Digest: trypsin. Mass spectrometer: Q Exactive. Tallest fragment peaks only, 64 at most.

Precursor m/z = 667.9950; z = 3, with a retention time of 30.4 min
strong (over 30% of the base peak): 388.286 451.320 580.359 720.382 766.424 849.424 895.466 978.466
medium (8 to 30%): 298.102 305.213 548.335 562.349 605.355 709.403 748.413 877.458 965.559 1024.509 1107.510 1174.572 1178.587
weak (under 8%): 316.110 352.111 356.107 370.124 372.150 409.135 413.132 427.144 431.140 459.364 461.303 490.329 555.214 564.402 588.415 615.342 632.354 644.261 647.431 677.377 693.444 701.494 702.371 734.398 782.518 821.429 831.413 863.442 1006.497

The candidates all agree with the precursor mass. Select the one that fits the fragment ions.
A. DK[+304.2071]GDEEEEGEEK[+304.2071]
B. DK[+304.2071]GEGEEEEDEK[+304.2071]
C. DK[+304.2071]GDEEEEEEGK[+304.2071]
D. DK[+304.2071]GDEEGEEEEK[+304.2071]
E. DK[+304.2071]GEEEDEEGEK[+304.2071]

A, DK[+304.2071]GDEEEEGEEK[+304.2071]. Matched fragment ions of the b and y series: 12 for A, 5 for B, 10 for C, 9 for D and 9 for E.

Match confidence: 99%
Annotated peaks:
| m/z | ion |
|---|---|
| 451.320 | y1 |
| 580.359 | y2 |
| 709.403 | y3 |
| 766.424 | y4 |
| 895.466 | y5 |
| 1024.509 | y6 |
| 548.335 | b2 |
| 605.355 | b3 |
| 720.382 | b4 |
| 849.424 | b5 |
| 978.466 | b6 |
| 1107.510 | b7 |
| 562.349 | y2-18 |
| 748.413 | y4-18 |
| 877.458 | y5-18 |
| 1006.497 | y6-18 |
| 702.371 | b4-18 |
| 831.413 | b5-18 |
| 821.429 | a5 |
| 298.102 | internal EEG-18 |
| 316.110 | internal EEG |
| 431.140 | internal GDEE |
| 490.329 | internal K[+304.2071]G |
| 734.398 | internal K[+304.2071]GDE |
| 305.213 | intact tag |